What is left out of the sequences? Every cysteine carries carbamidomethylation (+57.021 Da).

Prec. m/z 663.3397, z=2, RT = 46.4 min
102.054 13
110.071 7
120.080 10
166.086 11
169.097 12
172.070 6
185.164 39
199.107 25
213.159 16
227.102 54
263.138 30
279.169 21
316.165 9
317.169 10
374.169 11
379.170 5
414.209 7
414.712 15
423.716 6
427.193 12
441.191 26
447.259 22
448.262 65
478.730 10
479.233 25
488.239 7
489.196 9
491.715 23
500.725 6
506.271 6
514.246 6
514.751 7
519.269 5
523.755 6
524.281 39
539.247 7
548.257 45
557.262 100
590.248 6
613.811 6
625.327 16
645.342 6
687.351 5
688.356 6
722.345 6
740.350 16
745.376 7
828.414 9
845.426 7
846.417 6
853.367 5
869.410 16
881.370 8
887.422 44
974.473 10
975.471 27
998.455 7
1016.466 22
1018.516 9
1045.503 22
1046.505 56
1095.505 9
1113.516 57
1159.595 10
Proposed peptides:
1. VLPEFDTPGHTL | secure
PTMs: none | Precursor mass error: -1.1 ppm | Share of listed intensity explained: 51% | Bond coverage: 6 of 11 | From protein: Beta-hexosaminidase subunit beta (HEXB, P07686) | Protein's organism: Homo sapiens | Observed mass: 1324.665 Da
Fragment annotation: 557.262 -> y10^2 | 1113.516 -> y10 | 227.102 -> PE internal | 548.257 -> y10-H2O^2 | 887.422 -> y8 | 524.281 -> y5 | 185.164 -> a2 | 199.107 -> TP internal | 1016.466 -> y9 | 869.410 -> y8-H2O | 213.159 -> b2 | 625.327 -> y6 | 740.350 -> y7 | 102.054 -> Imm-E | 374.169 -> PEF internal | 120.080 -> Imm-F | 1095.505 -> y10-H2O | 489.196 -> PEFD internal | 998.455 -> y9-H2O | 110.071 -> Imm-H | 590.248 -> PEFDT internal | 506.271 -> y5-H2O | 722.345 -> y7-H2O

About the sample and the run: The biological source of the sample is Homo sapiens. MS/MS fragmentation: HCD.